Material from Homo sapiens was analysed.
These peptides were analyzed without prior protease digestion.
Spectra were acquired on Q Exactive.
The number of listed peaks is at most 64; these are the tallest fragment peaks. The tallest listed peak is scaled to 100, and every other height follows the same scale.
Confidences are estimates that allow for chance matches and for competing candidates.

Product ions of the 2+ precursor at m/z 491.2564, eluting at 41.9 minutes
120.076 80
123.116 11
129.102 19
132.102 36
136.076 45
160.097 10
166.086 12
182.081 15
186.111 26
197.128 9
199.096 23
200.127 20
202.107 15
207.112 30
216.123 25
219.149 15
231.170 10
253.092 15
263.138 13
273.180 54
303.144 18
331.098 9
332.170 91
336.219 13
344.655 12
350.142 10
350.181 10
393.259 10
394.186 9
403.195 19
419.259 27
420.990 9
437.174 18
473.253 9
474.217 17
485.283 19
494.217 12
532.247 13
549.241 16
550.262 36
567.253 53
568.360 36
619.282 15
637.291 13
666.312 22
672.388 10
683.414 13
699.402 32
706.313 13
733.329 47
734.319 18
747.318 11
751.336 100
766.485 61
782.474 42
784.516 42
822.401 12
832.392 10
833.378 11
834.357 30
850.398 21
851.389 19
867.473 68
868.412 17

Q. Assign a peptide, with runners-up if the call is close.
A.
1. SPHDISNVL	99%

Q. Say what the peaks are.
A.
ion	m/z
b7	751.336
b7-H2O	733.329
b5	550.262
y1	132.102
b8	850.398
b7-NH3	734.319
b4	437.174
b6-H2O	619.282
b6	637.291
b5-H2O	532.247
b8-NH3	833.378
b8-H2O	832.392
y2	231.170

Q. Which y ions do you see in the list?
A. y1 and y2.

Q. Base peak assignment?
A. mz=751.336; ion=b7; description=the first 7 residues (SPHDISN), charge 1+

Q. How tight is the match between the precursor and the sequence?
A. Expected m/z 491.2536; deviation +5.6 ppm.